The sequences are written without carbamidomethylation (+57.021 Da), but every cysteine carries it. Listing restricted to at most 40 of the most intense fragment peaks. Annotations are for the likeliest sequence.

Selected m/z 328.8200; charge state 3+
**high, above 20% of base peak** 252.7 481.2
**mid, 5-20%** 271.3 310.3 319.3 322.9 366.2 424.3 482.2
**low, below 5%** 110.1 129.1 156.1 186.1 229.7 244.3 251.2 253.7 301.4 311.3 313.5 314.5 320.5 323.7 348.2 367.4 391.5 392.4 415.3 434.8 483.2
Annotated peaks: b2 = 251.2 | y4++ = 252.7 | y5++ = 310.3 | y2 = 319.3 | precursor-H2O+++ = 322.9 | b3-H2O = 348.2 | b3 = 366.2 | y7++ = 424.3 | b4 = 481.2 | b4 iso1 = 482.2
Interpretation: HLDDGKYH - highly likely, 90%
Formula: C43H61N13O14 | Precursor mass error: -8.0 ppm | Organism: Magallana gigas | Observed mass: 983.438 Da | Order not fixed by the main ion series: G5-K6, Y7-H8

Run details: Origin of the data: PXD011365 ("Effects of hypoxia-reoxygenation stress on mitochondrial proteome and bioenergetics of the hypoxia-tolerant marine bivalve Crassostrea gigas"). Organism(s): Magallana gigas. Sample conditions: material: gill mitochondria; extract: phosphoprotein-enriched mitochondrial proteins. Protease used: trypsin. Fragment masses are of low resolution, good to about 0.5 m/z.